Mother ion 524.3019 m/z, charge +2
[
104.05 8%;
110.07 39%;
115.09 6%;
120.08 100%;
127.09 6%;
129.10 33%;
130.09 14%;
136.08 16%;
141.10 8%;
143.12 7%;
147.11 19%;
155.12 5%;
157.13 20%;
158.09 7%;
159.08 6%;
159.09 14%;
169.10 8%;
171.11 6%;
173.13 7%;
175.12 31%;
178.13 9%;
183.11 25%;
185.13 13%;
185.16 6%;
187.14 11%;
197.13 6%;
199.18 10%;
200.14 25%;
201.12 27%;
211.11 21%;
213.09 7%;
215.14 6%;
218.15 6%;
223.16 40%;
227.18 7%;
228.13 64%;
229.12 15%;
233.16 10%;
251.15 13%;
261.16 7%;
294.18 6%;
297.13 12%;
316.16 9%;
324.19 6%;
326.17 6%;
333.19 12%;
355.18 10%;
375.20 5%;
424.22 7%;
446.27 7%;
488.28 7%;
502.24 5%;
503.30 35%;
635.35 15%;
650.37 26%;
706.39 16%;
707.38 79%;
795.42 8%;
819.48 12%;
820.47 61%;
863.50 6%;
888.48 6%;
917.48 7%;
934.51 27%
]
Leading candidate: INLGFGIGTR
Reliability: confident
Mods: none; Molecular formula: C47H78N14O13; Theoretical neutral mass: 1046.5873 Da; Mass error: +1.9 ppm; Bonds covered: 8 of 9
Ion assignments: 120.08 -> F immonium | 707.38 -> y7 | 228.13 -> b2 | 820.47 -> y8 | 503.30 -> y5 | 175.12 -> y1 | 934.51 -> y9 | 650.37 -> y6 | 200.14 -> a2 | 211.11 -> b2-NH3 | 333.19 -> y3 | 316.16 -> y3-NH3 | 917.48 -> y9-NH3 | 143.12 -> int(LG-CO) | 158.09 -> y1-NH3 | 446.27 -> y4 | 171.11 -> int(LG) | 324.19 -> b3-NH3 | 159.08 -> int(GT) | 375.20 -> int(LGFG)

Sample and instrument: Cleaved with trypsin. Source instrument: Q Exactive.